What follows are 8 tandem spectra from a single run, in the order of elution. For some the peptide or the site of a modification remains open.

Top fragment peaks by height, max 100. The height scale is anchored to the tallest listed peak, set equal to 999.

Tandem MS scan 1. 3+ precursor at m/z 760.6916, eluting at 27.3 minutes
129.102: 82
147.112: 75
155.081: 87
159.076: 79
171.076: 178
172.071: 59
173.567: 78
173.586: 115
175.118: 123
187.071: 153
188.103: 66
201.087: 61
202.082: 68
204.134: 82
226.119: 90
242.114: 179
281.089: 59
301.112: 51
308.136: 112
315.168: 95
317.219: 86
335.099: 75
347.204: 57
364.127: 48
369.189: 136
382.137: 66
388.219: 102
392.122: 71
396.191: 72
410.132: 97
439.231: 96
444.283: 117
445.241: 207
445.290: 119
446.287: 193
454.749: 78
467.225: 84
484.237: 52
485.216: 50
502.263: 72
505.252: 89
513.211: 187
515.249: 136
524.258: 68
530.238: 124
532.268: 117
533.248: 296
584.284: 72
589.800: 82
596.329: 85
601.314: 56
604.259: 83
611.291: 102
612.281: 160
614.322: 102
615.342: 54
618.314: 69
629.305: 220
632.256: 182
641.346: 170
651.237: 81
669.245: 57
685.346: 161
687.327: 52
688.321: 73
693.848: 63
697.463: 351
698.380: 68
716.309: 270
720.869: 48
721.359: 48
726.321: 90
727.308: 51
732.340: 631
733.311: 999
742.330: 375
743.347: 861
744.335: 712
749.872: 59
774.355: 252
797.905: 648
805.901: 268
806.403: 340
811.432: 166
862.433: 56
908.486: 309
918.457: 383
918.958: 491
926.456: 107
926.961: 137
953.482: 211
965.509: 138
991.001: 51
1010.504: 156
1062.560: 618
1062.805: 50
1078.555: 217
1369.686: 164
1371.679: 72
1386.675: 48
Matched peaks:
147.112	y1 +K
204.134	y2 +G
388.219	y4 +PS
445.241	y5 +G
698.380	y8 +GPV
811.432	y9 +P[Oxidation]
908.486	y10 +P
454.749	y10(2+)
965.509	y11 +G
1062.560	y12 +P
1369.686	y15 +P[Oxidation]GH
685.346	y15(2+)
720.869	y16(2+) +A
797.905	y18(2+) +PG
918.457	y21(2+) +P[Oxidation]GA
187.071	b2 +GE
301.112	b3 +N
129.102	y1-18
669.245	b8-17
726.321	b17-18(2+)
159.076	a2
226.119	internal-GAP
242.114	internal-P[Oxidation]GA
308.136	internal-P[Oxidation]GH
396.191	internal-P[Oxidation]GAPG
467.225	internal-P[Oxidation]GAPGA
533.248	internal-PGAP[Oxidation]GH
918.958	y21(2+) 13C
ID: GENGSP[Oxidation]GAPGAP[Oxidation]GHPGPP[Oxidation]GPVGPSGK
Probability: 0.50
Alternatives: GENGSP[Oxidation]GAPGAPGHP[Oxidation]GPP[Oxidation]GPVGPSGK [0.15]
Localization is not certain.

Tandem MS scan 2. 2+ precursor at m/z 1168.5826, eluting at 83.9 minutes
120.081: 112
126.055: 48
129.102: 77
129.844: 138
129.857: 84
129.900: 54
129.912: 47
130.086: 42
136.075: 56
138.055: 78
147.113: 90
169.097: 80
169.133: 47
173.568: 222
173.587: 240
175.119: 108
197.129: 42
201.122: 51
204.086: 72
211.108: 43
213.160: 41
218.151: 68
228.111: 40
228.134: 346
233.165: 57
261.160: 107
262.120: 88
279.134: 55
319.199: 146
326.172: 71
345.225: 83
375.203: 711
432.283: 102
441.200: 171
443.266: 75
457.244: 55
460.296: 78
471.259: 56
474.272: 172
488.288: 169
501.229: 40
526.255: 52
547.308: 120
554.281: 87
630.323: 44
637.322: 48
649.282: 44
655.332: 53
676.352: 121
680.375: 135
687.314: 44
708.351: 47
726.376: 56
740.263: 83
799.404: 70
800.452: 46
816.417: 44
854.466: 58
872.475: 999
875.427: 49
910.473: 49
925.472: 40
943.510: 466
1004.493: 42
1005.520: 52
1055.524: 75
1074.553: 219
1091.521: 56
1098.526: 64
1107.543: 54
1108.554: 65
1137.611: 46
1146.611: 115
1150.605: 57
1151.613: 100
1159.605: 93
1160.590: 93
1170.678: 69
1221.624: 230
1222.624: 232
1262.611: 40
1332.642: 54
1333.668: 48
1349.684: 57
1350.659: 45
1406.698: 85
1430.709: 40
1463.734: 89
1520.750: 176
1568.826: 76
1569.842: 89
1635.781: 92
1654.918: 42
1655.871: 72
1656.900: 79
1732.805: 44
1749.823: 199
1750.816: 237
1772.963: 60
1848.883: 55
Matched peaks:
147.113	y1 +K
218.151	y2 +A
319.199	y3 +T
432.283	y4 +I
547.308	y5 +D
676.352	y6 +E
872.475	y8 +PV
943.510	y9 +A
1074.553	y10 +M
1221.624	y11 +F
1349.684	y12 +Q
1406.698	y13 +G
1463.734	y14 +G
1520.750	y15 +G
1635.781	y16 +N[Deamidated]
1749.823	y17 +N
1848.883	y18 +V
228.134	b2 +IN
375.203	b3 +F
488.288	b4 +L
816.417	b7 +VNN[Deamidated]
1262.611	b12
129.102	y1-18
130.086	y1-17
201.122	y2-17
854.466	y8-18
1332.642	y12-17
1732.805	y17-17
211.108	b2-17
471.259	b4-17
799.404	b7-17
1098.526	b11-17
460.296	a4
169.097	internal-AP
169.133	internal-PV-28
197.129	internal-PV
213.160	internal-LV
233.165	internal-FL-28
261.160	internal-FL
262.120	internal-NF
326.172	internal-PVE
441.200	internal-PVED
474.272	internal-NFLV
554.281	internal-PVEDI
655.332	internal-PVEDIT
120.081	imm. F
1222.624	y11 13C
1750.816	y17 13C
ID: INFLVNN[Deamidated]GGGQFMAPVEDITAK
Probability: 0.98
Explained intensity: 65%
Cleavages seen: 19 of 21
Species: Mus musculus

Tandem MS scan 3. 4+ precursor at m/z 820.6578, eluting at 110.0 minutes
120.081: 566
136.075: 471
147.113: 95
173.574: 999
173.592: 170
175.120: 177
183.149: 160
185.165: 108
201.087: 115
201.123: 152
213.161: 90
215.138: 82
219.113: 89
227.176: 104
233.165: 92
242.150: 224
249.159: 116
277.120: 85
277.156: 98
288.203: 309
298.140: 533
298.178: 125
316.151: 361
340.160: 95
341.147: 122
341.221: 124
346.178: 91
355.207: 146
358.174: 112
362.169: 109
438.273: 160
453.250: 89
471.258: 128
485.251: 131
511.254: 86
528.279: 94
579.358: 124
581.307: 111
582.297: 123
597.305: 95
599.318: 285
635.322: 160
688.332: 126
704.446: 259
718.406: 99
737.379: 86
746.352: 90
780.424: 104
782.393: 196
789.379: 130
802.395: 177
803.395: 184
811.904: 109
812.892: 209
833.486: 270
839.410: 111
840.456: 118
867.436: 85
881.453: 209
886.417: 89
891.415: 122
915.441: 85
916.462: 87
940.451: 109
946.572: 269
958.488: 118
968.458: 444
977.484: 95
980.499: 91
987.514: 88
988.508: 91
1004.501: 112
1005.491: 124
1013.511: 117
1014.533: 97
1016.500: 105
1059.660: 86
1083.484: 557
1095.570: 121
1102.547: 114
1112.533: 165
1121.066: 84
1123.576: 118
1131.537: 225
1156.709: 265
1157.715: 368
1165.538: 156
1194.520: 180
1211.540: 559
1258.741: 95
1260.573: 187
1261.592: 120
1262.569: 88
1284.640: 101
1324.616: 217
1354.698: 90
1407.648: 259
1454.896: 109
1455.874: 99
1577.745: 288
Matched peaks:
147.113	y1 +K
355.207	y3 +HA
688.332	y6 +C[Methylthio]AI
915.441	y8 +NL
1016.500	y9 +T
1131.537	y10 +D
1260.573	y11 +E
1407.648	y12 +F
1577.745	y14 +GL
789.379	y14(2+)
597.305	y16(3+) +LV
358.174	b4
471.258	b5 +I
528.279	b6 +G
599.318	b7 +A
840.456	b9 +LQ
201.123	y2-17
968.458	y17-17(2+)
340.160	b4-18
341.147	b4-17
453.250	b5-18
511.254	b6-17
581.307	b7-18
582.297	b7-17
242.150	internal-AIG
120.081	imm. F
136.075	imm. Y
ID: QSAAIGALQEASEAYLVGLFEDTNLC[Methylthio]AIHAK
Probability: 0.99
Explained intensity: 29%
Cleavages seen: 15 of 30

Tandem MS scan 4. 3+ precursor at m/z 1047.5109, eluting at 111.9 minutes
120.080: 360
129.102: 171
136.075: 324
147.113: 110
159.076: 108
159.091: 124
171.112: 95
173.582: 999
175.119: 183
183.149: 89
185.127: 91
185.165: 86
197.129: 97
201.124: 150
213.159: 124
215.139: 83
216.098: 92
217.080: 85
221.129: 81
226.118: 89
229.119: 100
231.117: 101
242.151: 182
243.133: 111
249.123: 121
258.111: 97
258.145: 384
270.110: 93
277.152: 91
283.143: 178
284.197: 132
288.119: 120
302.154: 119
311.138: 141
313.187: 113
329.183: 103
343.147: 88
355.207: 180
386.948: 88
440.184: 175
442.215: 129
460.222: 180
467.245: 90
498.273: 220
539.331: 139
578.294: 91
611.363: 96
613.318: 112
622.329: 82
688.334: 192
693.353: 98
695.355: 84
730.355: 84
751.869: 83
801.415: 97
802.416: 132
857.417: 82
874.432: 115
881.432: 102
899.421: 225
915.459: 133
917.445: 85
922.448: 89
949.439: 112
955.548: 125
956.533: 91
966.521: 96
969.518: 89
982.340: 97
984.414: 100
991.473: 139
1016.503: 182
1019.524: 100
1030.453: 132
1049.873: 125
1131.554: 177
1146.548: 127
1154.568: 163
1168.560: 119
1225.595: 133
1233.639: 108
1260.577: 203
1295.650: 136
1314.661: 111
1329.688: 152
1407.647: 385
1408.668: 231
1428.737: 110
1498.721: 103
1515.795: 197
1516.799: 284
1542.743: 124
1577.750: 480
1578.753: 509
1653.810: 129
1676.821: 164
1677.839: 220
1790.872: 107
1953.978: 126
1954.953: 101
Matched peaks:
147.113	y1 +K
355.207	y3 +HA
539.331	y5 +AI
688.334	y6 +C[Methylthio]
801.415	y7 +L
915.459	y8 +N
1016.503	y9 +T
1260.577	y11 +ED
1407.647	y12 +F
1577.750	y14 +GL
1676.821	y15 +V
159.076	b2 +SA
258.145	b3 +V
460.222	b5 +MA
129.102	y1-18
201.124	y2-17
751.869	y13-18(2+)
442.215	b5-18
270.110	internal-EAS-18
288.119	internal-EAS
302.154	internal-AVM
313.187	internal-ALQ
329.183	internal-TNL
120.080	imm. F
136.075	imm. Y
1578.753	y14 13C
ID: SAVMALQEASEAYLVGLFEDTNLC[Methylthio]AIHAK
Probability: 0.98
Explained intensity: 35%
Cleavages seen: 14 of 28

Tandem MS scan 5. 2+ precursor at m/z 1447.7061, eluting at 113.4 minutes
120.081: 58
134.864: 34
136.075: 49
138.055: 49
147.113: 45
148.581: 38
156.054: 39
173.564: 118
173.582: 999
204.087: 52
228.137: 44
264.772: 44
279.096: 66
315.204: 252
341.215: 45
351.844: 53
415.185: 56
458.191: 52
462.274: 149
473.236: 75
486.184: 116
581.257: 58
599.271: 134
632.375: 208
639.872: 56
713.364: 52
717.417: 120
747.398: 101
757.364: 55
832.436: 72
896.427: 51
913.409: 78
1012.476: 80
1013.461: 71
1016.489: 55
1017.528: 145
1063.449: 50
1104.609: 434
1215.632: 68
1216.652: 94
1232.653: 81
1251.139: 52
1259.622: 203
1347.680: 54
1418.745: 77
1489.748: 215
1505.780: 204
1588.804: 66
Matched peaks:
147.113	y1 +K
315.204	y3 +PA
462.274	y4 +F
632.375	y6 +GI
747.398	y7 +D
1104.609	y10 +PFL
1232.653	y11 +Q
1418.745	y12 +W
1505.780	y13 +S
279.096	b2 +YD
1215.632	y11-17
415.185	internal-N[Deamidated]GEL
473.236	internal-PFLD
486.184	internal-PSN[Deamidated]GE
599.271	internal-PSN[Deamidated]GEL
120.081	imm. F
136.075	imm. Y
ID: YDVPSN[Deamidated]GELWQVSWQPFLDGIFPAK
Probability: 0.80
Alternatives: YDVPSNGELWQ[Deamidated]VSWQPFLDGIFPAK [0.05]
Species: Mus musculus

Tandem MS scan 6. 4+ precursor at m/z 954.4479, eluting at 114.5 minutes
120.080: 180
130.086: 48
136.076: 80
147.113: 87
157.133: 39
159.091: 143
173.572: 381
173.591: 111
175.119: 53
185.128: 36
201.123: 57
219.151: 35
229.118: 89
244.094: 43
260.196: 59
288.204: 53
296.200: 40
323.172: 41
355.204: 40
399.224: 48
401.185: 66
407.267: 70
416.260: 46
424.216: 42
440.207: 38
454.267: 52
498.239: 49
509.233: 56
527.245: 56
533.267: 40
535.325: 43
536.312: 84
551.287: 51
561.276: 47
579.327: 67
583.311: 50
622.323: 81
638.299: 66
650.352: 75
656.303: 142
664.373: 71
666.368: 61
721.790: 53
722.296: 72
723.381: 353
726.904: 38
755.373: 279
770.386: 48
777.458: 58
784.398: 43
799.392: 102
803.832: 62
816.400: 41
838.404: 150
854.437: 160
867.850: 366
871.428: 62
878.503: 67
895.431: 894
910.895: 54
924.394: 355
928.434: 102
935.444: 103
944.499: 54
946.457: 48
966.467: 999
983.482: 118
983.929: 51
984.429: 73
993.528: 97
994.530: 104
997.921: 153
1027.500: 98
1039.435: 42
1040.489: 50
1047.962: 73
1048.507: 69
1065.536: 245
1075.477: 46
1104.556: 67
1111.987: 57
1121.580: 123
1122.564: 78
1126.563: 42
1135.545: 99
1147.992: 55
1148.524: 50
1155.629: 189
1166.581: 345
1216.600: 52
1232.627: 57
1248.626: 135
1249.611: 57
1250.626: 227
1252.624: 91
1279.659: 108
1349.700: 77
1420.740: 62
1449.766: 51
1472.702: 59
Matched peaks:
147.113	y1 +K
260.196	y2 +L
407.267	y3 +F
536.312	y4 +E
664.373	y5 +Q
777.458	y6 +L
878.503	y7 +T
993.528	y8 +D
1121.580	y9 +Q
1250.626	y10 +E
1349.700	y11 +V
1420.740	y12 +A
130.086	y1-17
1104.556	y9-17
1232.627	y10-18
816.400	y14-17(2+)
638.299	b12-17(2+)
120.080	imm. F
136.076	imm. Y
994.530	y8 13C
ID: ATPPQIVNGNHYC[Methylthio]GDYELFVEAVEQDTLQEFLK selected as M+1
Probability: 0.55
Alternatives: ATPPQIVN[Deamidated]GNHYC[Methylthio]GDYELFVEAVEQDTLQEFLK [0.30]; ATPPQIVNGN[Deamidated]HYC[Methylthio]GDYELFVEAVEQDTLQEFLK [0.05]
Either deamidation, or the instrument picked a heavier isotope.
Species: Mus musculus

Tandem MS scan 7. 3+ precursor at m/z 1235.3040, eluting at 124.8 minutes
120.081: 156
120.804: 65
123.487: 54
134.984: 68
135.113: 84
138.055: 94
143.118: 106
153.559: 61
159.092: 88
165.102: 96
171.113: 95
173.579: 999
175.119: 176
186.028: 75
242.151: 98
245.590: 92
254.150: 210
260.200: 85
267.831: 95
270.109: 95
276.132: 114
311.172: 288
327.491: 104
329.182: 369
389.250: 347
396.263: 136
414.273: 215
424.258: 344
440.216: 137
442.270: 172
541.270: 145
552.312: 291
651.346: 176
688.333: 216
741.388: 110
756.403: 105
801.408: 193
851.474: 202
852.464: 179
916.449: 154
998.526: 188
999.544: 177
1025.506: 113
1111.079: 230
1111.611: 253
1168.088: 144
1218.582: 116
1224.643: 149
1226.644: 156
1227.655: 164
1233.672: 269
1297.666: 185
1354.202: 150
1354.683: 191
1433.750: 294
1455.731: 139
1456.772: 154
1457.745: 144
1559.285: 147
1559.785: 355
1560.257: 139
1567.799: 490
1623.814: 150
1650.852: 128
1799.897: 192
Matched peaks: none made
ID: not identified

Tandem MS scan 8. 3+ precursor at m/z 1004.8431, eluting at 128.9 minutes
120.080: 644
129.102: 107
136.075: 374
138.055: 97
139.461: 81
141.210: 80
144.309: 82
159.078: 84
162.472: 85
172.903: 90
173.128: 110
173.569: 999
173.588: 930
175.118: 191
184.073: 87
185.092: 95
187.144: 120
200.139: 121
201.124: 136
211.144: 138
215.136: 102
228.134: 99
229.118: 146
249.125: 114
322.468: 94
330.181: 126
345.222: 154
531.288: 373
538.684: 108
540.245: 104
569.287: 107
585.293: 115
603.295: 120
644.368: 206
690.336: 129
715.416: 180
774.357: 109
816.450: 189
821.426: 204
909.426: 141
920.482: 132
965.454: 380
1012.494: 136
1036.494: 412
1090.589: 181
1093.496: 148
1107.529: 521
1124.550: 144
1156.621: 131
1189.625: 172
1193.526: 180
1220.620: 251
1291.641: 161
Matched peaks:
175.118	y1 +R
345.222	y3 +IG
531.288	y5 +GE
644.368	y6 +L
715.416	y7 +A
816.450	y8 +T
965.454	y9 +C[Methylthio]
1036.494	y10 +A
1107.529	y11 +A
1220.620	y12 +I
1291.641	y13 +A
159.078	b2 +SA
603.295	b6
1124.550	y22-17(2+)
585.293	b6-18
120.080	imm. F
ID: SATETIGSFLDSTSPLLAIAAC[Methylthio]TALGEIGR selected as M+1
Probability: 0.90
Explained intensity: 39%
Cleavages seen: 13 of 29
Species: Mus musculus

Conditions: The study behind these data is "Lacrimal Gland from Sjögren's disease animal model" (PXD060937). Organism: Mus musculus. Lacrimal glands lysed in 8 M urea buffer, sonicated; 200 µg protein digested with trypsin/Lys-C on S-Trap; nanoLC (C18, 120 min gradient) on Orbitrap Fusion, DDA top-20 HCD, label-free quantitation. Experimental condition: material: lacrimal gland; strain: NOR/LtJ (NOD-derived); health: Sjögren's disease model (dry eye); time: 38 weeks of age; extract: urea lysate, S-Trap tryptic digest. Cleaved with trypsin. For these measurements the instrument was Orbitrap Fusion ETD and fragmentation was done by HCD.